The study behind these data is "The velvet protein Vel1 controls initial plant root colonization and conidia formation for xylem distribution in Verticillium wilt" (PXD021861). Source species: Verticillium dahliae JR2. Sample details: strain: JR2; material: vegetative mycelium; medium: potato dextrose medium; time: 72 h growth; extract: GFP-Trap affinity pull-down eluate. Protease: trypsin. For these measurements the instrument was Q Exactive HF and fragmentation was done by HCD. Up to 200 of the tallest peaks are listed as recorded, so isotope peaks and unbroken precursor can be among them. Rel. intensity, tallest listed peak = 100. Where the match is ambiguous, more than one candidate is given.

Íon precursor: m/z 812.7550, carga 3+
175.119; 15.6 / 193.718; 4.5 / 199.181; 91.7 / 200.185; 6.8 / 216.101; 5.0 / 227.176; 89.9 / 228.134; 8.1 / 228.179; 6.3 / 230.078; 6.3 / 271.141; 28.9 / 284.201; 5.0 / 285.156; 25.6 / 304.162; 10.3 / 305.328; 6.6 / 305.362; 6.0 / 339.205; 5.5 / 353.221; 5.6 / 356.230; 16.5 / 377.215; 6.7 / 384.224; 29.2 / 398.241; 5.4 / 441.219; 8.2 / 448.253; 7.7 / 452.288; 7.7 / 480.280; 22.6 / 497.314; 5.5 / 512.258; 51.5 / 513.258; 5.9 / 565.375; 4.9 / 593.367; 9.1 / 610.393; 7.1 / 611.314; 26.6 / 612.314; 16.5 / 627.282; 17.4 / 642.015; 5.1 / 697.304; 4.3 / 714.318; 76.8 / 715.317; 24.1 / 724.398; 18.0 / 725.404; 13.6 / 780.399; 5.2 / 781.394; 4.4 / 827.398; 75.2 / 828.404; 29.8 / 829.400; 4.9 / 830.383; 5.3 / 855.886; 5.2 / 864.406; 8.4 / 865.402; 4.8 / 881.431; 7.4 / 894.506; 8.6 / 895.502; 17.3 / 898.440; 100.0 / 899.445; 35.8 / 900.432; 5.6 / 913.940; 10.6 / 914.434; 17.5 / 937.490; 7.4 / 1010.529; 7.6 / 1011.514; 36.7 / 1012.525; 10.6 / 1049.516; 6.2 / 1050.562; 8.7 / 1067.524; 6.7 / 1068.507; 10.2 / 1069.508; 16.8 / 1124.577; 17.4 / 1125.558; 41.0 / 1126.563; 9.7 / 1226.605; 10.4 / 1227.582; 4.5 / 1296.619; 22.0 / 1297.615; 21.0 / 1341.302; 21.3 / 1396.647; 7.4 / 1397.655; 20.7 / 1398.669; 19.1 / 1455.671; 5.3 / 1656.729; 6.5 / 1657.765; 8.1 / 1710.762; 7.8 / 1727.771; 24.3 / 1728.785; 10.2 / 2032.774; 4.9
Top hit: ILVGNLVASDNNTNLALSDAHER 99%
Elemental formula: C102H170N32O37; Error: +1.1 ppm; Matched intensity: 70%; Bonds covered: 16 of 22; Protein's organism: Verticillium dahliae; Residues the ladder does not order: V3-N5, S9-N12
Peak assignments: y8 898.440 | a2 199.181 | b2 227.176 | y6 714.318 | y7 827.398 | y4 512.258 | y10 1125.558 | y9 1011.514 | y8 isotope 899.445 | y7 isotope 828.404 | int LVGN 384.224 | int VGN 271.141 | int GNL 285.156 | y16 1727.771 | y6 isotope 715.317 | b5-NH3 480.280 | y17²⁺ isotope 914.434 | y5 627.282 | y1 175.119 | y9 isotope 1012.525 | y17²⁺ 913.940 | y11 1226.605 | y2 304.162 | y16 isotope 1728.785 | y10 isotope 1126.563 | b6-NH3 593.367 | y16²⁺ 864.406 | y3 441.219 | int NL 228.134 | y16-NH3 1710.762 | b6 610.393 | a2 isotope 200.185 | y15 1656.729 | int DN 230.078 | b2 isotope 228.179 | y4 isotope 513.258 | b5 497.314 | int NLVA 398.241 | y16-NH3²⁺ 855.886 | y7 2nd isotope 829.400 | y6-NH3 697.304